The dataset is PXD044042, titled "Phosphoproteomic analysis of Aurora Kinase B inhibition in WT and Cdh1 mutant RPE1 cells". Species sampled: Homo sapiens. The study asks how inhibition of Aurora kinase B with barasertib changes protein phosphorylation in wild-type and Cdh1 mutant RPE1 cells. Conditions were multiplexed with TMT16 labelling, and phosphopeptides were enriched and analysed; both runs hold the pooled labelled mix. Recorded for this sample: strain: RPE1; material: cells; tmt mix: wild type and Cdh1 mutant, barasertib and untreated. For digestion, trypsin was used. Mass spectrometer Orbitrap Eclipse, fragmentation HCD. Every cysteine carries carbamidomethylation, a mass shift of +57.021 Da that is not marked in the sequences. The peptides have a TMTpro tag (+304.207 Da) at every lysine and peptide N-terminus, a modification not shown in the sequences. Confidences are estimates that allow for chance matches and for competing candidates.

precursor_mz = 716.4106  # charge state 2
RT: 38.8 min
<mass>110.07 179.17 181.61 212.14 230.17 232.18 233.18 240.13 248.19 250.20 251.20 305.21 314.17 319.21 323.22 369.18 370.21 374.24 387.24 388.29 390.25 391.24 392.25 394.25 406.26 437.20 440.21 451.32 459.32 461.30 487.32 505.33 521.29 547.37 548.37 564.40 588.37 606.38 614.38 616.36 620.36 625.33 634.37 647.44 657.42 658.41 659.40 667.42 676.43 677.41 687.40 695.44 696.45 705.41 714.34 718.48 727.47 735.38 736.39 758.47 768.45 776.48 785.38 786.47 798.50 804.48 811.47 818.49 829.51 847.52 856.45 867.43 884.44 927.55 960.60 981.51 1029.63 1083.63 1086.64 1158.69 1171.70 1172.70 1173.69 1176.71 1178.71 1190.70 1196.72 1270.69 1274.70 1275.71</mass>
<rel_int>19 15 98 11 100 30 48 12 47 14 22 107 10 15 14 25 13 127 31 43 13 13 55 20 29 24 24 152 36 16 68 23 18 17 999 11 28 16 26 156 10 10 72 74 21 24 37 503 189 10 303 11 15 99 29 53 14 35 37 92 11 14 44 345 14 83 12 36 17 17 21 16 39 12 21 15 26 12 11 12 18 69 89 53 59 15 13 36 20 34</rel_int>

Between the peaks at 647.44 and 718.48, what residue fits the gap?
The distance between the peaks is 71.04, which fits the residue mass of alanine (A), 71.04.

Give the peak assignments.
305.21: whole tag
314.17: internal LEA
451.32: y1
487.32: b2-H3PO4
548.37: y2
616.36: b3-H3PO4
647.44: y3
667.42: parent-H3PO4(2+)
687.40: b4-H3PO4
714.34: b3
718.48: y4
785.38: b4
786.47: b5-H3PO4
829.51: y5-H2O
847.52: y5
856.45: a5
884.44: b5
960.60: y6

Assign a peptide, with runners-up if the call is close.
1. S(+79.97)LEAVPK | high

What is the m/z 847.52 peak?
Ion y5 is the peak at m/z 847.52: the last 5 residues (EAVPK), charge 1+.

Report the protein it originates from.
TBC1 domain family member 2A (TBC1D2, Q9BYX2), residues 40 to 46.